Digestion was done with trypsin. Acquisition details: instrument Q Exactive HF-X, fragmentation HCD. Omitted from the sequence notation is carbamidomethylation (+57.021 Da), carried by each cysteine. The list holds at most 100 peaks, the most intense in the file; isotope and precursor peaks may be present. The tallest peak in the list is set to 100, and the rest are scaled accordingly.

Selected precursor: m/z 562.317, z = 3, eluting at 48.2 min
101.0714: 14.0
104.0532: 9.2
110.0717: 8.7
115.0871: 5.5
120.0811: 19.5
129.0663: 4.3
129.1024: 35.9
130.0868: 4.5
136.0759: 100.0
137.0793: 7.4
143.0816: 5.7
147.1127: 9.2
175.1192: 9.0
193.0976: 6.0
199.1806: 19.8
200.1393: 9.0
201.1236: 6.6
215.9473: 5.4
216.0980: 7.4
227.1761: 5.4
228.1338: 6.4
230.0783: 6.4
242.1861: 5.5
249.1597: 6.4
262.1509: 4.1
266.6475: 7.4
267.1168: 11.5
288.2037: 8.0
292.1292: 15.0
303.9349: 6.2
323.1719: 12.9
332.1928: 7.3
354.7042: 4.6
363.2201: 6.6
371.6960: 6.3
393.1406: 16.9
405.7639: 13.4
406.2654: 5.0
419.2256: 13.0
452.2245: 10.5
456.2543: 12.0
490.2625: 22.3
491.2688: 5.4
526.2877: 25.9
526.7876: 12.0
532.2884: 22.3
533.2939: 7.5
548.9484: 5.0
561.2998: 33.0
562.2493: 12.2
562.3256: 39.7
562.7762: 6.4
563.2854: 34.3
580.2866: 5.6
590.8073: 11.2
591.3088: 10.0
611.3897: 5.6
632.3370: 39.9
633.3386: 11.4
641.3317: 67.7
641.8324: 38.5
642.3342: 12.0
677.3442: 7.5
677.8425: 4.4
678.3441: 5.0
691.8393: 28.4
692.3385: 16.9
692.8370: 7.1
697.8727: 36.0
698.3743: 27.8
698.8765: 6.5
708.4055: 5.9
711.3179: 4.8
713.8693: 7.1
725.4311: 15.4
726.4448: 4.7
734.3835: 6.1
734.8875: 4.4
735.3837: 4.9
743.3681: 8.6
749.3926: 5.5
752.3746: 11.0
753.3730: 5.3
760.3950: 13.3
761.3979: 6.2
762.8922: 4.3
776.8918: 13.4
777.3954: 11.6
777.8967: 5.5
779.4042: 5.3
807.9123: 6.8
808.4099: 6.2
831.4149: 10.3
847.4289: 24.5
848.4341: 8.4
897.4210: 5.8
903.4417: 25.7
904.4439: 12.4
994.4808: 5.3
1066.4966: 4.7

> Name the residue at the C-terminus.
K, that is, lysine.

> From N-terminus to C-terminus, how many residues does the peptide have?
It contains 17 residues.

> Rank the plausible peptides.
IKQLQNISQAAASGGAK
Reliability: very high, 99%

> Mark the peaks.
immonium Q 101.0714, y1-H2O 129.1024, y1-NH3 130.0868, y1 147.1127, y2-H2O 200.1393, y2-NH3 201.1236, int ASG 216.0980, b2 242.1861, y4 332.1928, b6-NH3++ 354.7042, b6++ 363.2201, y9-H2O++ 371.6960, y5 419.2256, y6 490.2625, y6 iso1 491.2688, b5 611.3897, y8 632.3370, y8 iso1 633.3386, b6-NH3 708.4055, y15-NH3++ 713.8693, b6 725.4311, y9-NH3 743.3681, y9 760.3950, y9 iso1 761.3979, y10 847.4289, y10 iso1 848.4341

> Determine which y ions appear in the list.
y1, y4, y5, y6, y8, y9 and y10.